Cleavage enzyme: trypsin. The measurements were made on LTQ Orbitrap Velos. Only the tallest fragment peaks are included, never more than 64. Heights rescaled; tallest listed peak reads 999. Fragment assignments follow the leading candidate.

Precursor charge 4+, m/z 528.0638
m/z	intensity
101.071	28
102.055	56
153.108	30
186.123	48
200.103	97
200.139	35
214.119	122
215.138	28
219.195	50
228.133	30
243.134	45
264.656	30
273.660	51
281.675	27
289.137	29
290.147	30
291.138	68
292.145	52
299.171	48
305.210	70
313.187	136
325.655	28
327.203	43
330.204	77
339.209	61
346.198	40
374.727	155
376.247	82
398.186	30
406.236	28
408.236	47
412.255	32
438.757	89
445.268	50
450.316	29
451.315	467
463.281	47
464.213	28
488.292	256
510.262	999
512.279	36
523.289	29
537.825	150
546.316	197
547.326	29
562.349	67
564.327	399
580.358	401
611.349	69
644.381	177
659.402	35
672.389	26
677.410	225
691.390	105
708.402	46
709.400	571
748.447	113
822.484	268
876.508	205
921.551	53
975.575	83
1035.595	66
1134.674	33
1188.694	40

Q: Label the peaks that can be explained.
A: y1 at 451.315, y2 at 580.358, y3 at 709.400, y4 at 822.484, y5 at 921.551, y6 at 1035.595, b1 at 376.247, b2 at 463.281, b3 at 564.327, b4 at 677.410, b5 at 748.447, b6 at 876.508, b7 at 975.575, b9 at 1188.694, y2-H2O at 562.349, y2-H2O^2 at 281.675, y3-H2O at 691.390, y3-H2O^2 at 346.198, y9-H2O^2 at 672.389, y10-NH3^2 at 708.402, b2-H2O at 445.268, b3-H2O at 546.316, b4-H2O at 659.402, internal-VN-CO at 186.123, internal-AQ at 200.103, internal-QV-CO at 200.139, internal-VN at 214.119, internal-TI at 215.138, internal-QV at 228.133, internal-LE at 243.134, internal-AQV at 299.171, internal-IAQ at 313.187, internal-QVV at 327.203, internal-IAQV at 412.255, immonium Q at 101.071, immonium E at 102.055, tag ion at 305.210

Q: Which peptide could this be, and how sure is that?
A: (itraq8)-ASTIAQVVNVLEEK(itraq8) (99%)

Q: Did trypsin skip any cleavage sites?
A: Count: 0.

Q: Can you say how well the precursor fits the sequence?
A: Referenced to the computed m/z of 528.0648, the error is -2.0 ppm.

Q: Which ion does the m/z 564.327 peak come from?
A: m/z 564.327 is b3: the first 3 residues (AST), charge 1+.

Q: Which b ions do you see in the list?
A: b1, b2, b3, b4, b5, b6, b7 and b9.